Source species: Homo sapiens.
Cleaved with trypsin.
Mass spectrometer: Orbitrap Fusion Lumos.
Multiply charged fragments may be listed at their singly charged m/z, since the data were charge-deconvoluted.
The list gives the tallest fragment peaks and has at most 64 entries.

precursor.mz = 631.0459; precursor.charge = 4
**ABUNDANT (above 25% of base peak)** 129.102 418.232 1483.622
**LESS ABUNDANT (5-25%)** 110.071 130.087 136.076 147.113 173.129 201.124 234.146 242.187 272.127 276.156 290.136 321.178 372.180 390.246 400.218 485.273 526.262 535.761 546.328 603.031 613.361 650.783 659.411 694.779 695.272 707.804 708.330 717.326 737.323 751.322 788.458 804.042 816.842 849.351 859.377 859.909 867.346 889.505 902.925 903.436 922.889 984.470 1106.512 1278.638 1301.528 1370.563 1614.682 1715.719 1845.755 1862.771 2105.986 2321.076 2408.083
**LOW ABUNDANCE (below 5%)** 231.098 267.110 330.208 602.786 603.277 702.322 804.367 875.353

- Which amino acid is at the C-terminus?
  Lysine, K.

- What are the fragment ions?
  147.11 is y1 +K, 234.15 is y2 +S, 321.18 is y3 +S, 418.23 is y4 +P, 546.33 is y5 +K, 659.41 is y6 +L, 330.21 is y6^2, 788.46 is y7 +E, 889.51 is y8 +T, 1278.64 is y12, 902.93 is y17^2, 984.47 is y18^2 +Y, 702.32 is y19^3 +H, 2321.08 is y21 +SE, 2408.08 is y22 +S, 201.12 is b2 +LS, 717.33 is b6, 804.37 is b7 +S, 650.78 is b12^2, 707.80 is b13^2 +N, 751.32 is b14^2 +S, 816.84 is b15^2 +M, 1862.77 is b17 +TE, 129.10 is y1-H2O, 130.09 is y1-NH3, 400.22 is y4-H2O, 1483.62 is b14-H2O, 1614.68 is b15-H2O, 1715.72 is b16-H2O, 1845.76 is b17-NH3, 922.89 is b17-H2O^2, 173.13 is a2, 231.10 is int(TE), 242.19 is int(LK), 267.11 is int(EH), 272.13 is int(PSS), 110.07 is immonium H, 136.08 is immonium Y

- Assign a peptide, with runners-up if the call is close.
  * LSSEHYSSQSHGNSMTELKPSSK [0.99]

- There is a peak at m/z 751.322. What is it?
  Ion b14^2 is the peak at m/z 751.322: the first 14 residues (LSSEHYSSQSHGNS), charge 2+.

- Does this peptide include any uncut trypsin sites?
  None were missed.

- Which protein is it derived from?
  AF4/FMR2 family member 4 (AFF4, Q9UHB7), residues 270 to 292.

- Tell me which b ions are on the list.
  b2, b6, b7, b12, b13, b14, b15 and b17.